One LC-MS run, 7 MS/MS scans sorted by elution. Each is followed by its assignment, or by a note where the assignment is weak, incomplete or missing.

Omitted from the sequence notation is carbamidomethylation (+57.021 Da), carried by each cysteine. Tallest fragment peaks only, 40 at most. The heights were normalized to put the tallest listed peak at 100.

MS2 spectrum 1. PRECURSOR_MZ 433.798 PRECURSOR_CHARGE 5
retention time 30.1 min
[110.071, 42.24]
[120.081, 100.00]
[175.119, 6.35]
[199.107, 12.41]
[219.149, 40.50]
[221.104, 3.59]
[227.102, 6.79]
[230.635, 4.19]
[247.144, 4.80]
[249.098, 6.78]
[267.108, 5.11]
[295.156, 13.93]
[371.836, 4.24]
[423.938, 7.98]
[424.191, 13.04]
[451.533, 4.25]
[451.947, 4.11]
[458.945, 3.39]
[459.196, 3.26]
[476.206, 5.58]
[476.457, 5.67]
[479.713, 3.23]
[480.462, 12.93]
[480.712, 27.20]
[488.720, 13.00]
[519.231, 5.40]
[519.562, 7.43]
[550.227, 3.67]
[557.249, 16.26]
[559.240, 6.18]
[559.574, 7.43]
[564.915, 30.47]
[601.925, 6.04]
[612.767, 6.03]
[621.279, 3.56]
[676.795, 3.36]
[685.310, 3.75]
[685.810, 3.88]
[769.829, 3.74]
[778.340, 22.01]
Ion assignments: 175.12 -> y1 +R; 230.64 -> y3(2+) +RE; 295.16 -> y4(2+) +E; 488.72 -> y7(2+) +EEE; 557.25 -> y8(2+) +H; 371.84 -> y8(3+); 621.28 -> y9(2+) +Q; 685.31 -> y10(2+) +Q; 778.34 -> y12(2+) +GE; 519.23 -> y12(3+); 564.92 -> y13(3+) +H; 247.14 -> b2 +FV; 479.71 -> y7-H2O(2+); 612.77 -> y9-NH3(2+); 676.80 -> y10-NH3(2+); 769.83 -> y12-NH3(2+); 219.15 -> a2; 199.11 -> int(PE-CO); 227.10 -> int(PE); 249.10 -> int(EH-H2O); 267.11 -> int(EH); 550.23 -> int(PEHGE); 110.07 -> H immonium; 120.08 -> F immonium; 519.56 -> y12(3+) 13C; 685.81 -> y10(2+) 13C
Top candidate: FVPEHGEQQHEEEERER (0.99)

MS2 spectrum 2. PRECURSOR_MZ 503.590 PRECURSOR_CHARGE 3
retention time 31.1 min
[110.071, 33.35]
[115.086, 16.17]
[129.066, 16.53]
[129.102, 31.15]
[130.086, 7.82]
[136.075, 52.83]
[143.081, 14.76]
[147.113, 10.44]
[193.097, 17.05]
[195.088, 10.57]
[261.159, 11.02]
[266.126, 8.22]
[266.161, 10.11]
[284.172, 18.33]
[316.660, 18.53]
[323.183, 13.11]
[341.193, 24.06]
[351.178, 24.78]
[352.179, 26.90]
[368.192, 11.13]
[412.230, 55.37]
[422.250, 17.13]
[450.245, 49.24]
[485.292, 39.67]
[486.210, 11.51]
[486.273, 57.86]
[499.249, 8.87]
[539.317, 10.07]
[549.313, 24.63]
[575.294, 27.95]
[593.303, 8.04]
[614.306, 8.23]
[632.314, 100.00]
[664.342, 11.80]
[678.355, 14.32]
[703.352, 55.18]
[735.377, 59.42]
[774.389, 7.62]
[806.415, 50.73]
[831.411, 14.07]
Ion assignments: 147.11 -> y1 +K; 284.17 -> y2 +H; 341.19 -> y3 +G; 412.23 -> y4 +A; 575.29 -> y5 +Y; 632.31 -> y6 +G; 316.66 -> y6(2+); 703.35 -> y7 +A; 352.18 -> y7(2+); 774.39 -> y8 +A; 831.41 -> y9 +G; 143.08 -> b2 +AA; 351.18 -> b4 +AH; 450.25 -> b5 +V; 549.31 -> b6 +V; 678.36 -> b7 +E; 735.38 -> b8 +G; 368.19 -> b8(2+); 806.42 -> b9 +A; 129.10 -> y1-H2O; 130.09 -> y1-NH3; 266.16 -> y2-H2O; 323.18 -> y3-H2O; 115.09 -> a2; 422.25 -> a5; 129.07 -> int(GA); 195.09 -> int(GH); 266.13 -> int(AGH); 110.07 -> H immonium; 136.08 -> Y immonium
Top candidate: AAAHVVEGAAGYAGHK (0.99)

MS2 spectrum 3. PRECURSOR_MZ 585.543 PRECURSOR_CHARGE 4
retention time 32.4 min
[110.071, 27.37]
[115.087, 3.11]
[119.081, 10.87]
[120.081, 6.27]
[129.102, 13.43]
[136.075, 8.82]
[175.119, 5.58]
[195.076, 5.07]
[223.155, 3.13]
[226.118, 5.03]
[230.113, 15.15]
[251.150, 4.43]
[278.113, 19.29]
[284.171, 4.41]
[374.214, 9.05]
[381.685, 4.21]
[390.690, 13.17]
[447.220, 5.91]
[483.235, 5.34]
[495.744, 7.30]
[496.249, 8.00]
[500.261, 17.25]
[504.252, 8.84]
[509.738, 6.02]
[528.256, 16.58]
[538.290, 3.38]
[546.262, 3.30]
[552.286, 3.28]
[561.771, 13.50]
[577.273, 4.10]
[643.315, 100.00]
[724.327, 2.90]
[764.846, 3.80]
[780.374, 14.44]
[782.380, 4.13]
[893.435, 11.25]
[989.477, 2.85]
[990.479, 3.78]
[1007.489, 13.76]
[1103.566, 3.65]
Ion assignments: 284.17 -> y2 +HK; 496.25 -> y4 +PD; 782.38 -> y7 +ATN; 1007.49 -> y9 +PQ; 504.25 -> y9(2+); 230.11 -> b2 +TQ; 561.77 -> b10(2+); 129.10 -> y1-H2O; 989.48 -> y9-H2O; 990.48 -> b9-H2O; 495.74 -> b9-H2O(2+); 110.07 -> H immonium
Top candidate: TQPGKEHVMNPLPQATNPDHK (0.90)

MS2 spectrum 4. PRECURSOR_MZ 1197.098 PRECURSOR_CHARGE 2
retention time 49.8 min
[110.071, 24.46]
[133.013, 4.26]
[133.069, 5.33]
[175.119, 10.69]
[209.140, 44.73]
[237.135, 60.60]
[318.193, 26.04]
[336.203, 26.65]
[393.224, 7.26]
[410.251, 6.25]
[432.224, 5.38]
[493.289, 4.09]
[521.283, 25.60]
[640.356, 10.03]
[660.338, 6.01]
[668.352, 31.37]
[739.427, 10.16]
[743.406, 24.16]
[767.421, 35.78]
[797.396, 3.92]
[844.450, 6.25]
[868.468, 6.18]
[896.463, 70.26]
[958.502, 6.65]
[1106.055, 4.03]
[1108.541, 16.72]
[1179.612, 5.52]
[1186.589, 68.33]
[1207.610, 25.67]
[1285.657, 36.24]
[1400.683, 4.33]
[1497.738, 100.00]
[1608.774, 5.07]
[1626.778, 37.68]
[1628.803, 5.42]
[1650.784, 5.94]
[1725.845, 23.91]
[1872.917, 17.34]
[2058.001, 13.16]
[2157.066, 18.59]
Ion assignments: 175.12 -> y1 +R; 743.41 -> y7; 844.45 -> y8 +T; 958.50 -> y9 +N; 1186.59 -> y11 +PM; 1285.66 -> y12 +V; 1400.68 -> y13 +D; 1497.74 -> y14 +P; 1626.78 -> y15 +E; 1725.85 -> y16 +V; 1872.92 -> y17 +F; 2058.00 -> y19 +GQ; 2157.07 -> y20 +V; 237.14 -> b2 +HV; 336.20 -> b3 +V; 393.22 -> b4 +G; 521.28 -> b5 +Q; 668.35 -> b6 +F; 767.42 -> b7 +V; 896.46 -> b8 +E; 1108.54 -> b10 +PD; 1207.61 -> b11 +V; 1650.78 -> b15; 1608.77 -> y15-H2O; 318.19 -> b3-H2O; 209.14 -> a2; 493.29 -> a5; 640.36 -> a6; 739.43 -> a7; 868.47 -> a8; 1179.61 -> a11; 432.22 -> int(VGQF); 110.07 -> H immonium
Top candidate: HVVGQFVEPDVPMNTPGTALER (0.99)

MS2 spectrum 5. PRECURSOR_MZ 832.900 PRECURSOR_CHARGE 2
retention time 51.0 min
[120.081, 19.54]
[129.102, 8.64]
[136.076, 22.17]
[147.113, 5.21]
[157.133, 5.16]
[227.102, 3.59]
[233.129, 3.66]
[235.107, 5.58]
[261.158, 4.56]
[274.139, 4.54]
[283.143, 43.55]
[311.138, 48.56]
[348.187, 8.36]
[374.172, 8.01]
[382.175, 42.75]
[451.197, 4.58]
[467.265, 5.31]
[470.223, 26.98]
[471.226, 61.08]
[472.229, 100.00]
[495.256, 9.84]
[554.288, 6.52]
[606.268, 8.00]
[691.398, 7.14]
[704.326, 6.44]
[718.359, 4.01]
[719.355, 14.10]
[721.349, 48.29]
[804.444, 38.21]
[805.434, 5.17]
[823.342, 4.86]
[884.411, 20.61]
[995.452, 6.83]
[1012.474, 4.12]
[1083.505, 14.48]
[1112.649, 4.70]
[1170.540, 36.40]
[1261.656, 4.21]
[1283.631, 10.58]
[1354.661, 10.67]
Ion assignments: 147.11 -> y1 +K; 261.16 -> y2 +N; 348.19 -> y3 +S; 721.35 -> y6 +PEF; 884.41 -> y7 +Y; 1012.47 -> y8 +Q; 1083.51 -> y9 +A; 1283.63 -> y11 +IS; 1354.66 -> y12 +A; 311.14 -> b2 +FY; 382.18 -> b3 +A; 495.26 -> b4 +I; 1170.54 -> b10; 129.10 -> y1-H2O; 704.33 -> y6-NH3; 995.45 -> y8-NH3; 283.14 -> a2; 467.27 -> a4; 227.10 -> int(PE); 235.11 -> int(YA); 374.17 -> int(PEF); 120.08 -> F immonium; 136.08 -> Y immonium
Top candidate: FYAISAQYPEFSNK (0.99)

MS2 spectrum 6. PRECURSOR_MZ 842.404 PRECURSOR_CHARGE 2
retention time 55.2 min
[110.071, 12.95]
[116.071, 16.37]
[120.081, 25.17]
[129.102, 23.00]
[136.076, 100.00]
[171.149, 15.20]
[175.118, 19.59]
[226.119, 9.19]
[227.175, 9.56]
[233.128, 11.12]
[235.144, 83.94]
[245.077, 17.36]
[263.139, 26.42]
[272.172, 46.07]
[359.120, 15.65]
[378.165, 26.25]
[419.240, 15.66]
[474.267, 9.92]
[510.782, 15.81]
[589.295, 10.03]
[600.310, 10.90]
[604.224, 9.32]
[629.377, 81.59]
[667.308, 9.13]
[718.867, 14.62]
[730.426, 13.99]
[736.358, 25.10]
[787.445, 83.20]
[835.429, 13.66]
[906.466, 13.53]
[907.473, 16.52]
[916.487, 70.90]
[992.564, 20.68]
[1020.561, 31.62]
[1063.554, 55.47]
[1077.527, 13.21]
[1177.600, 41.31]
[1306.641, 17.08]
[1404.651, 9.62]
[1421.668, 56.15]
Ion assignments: 175.12 -> y1 +R; 272.17 -> y2 +P; 419.24 -> y3 +F; 629.38 -> y5 +PL; 730.43 -> y6 +T; 787.45 -> y7 +G; 916.49 -> y8 +E; 1063.55 -> y9 +F; 1177.60 -> y10 +N; 1306.64 -> y11 +E; 1421.67 -> y12 +D; 263.14 -> b2 +YV; 378.17 -> b3 +D; 1404.65 -> y12-NH3; 604.22 -> b5-NH3; 235.14 -> a2; 245.08 -> int(DE); 359.12 -> int(DEN); 120.08 -> F immonium; 136.08 -> Y immonium
Top candidate: YVDENFEGTPLFPR (0.99)

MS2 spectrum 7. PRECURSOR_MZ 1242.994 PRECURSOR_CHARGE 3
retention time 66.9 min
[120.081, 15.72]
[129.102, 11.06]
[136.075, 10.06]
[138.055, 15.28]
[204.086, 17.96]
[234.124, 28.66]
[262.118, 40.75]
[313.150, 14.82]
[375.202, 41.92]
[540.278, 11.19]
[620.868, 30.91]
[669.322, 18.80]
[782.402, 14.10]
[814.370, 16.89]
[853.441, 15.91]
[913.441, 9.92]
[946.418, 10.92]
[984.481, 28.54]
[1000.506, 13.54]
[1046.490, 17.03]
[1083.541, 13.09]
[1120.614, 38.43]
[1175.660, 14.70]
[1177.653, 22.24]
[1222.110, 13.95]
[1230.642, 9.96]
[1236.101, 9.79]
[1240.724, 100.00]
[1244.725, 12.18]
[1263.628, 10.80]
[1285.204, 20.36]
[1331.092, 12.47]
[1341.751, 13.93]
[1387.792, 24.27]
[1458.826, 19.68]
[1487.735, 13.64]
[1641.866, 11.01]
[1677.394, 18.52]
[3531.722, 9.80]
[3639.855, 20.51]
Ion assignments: 1240.72 -> y12; 620.87 -> y12(2+); 1387.79 -> y13 +F; 1458.83 -> y14 +A; 1120.61 -> y21(2+); 262.12 -> b2 +NF; 375.20 -> b3 +L; 1046.49 -> b10; 1487.74 -> b14; 129.10 -> y1-H2O; 234.12 -> a2; 313.15 -> int(PSQ); 540.28 -> int(PSQVQ); 669.32 -> int(PSQVQE); 120.08 -> F immonium
Top candidate: NFLAGSQDNVISQIPSQVQELAFPGSAQAVEKLLK (0.60)

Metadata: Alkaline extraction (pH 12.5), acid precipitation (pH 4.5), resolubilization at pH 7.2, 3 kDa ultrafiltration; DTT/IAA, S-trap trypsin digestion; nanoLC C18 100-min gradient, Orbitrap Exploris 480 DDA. Conditions of this sample: organism: Glycine max; material: soybean protein isolate; extract: alkaline extraction, acid precipitation, soluble at pH 7.2, ultrafiltration 3 kDa. Proteins were digested with trypsin. Fragmentation was carried out by HCD, with Orbitrap Exploris 480 as the instrument.